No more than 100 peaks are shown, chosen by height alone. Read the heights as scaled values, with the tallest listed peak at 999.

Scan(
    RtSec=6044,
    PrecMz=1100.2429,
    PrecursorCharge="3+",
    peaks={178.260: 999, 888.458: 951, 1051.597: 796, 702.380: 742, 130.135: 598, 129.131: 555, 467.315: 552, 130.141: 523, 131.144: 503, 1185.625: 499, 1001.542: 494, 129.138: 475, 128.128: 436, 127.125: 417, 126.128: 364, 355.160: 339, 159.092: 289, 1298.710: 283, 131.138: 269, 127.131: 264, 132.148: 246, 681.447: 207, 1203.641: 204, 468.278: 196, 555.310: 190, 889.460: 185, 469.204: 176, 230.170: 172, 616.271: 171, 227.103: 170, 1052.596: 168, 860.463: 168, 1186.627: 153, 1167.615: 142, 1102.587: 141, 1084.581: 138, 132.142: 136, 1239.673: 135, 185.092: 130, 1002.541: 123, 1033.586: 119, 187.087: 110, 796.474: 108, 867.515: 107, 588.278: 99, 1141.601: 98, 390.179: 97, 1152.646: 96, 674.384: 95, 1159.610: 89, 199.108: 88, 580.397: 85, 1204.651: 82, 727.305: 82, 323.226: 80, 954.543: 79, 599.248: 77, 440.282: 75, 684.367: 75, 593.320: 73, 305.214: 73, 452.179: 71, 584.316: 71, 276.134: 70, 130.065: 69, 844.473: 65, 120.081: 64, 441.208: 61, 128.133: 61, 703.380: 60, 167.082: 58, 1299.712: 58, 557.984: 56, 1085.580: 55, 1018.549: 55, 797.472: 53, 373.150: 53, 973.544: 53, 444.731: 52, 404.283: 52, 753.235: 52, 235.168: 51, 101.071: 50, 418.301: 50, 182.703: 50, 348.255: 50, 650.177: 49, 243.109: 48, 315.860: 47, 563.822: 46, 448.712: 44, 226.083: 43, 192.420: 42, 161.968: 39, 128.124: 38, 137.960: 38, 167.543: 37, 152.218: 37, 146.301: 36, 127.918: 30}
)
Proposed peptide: no reliable match
Observed mass: 3297.707 Da

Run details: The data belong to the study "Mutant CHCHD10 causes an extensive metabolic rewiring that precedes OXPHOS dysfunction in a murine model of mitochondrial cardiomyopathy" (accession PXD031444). The sample was prepared from Mus musculus. The protease here was trypsin. Spectra were recorded on Orbitrap Fusion Lumos using HCD fragmentation.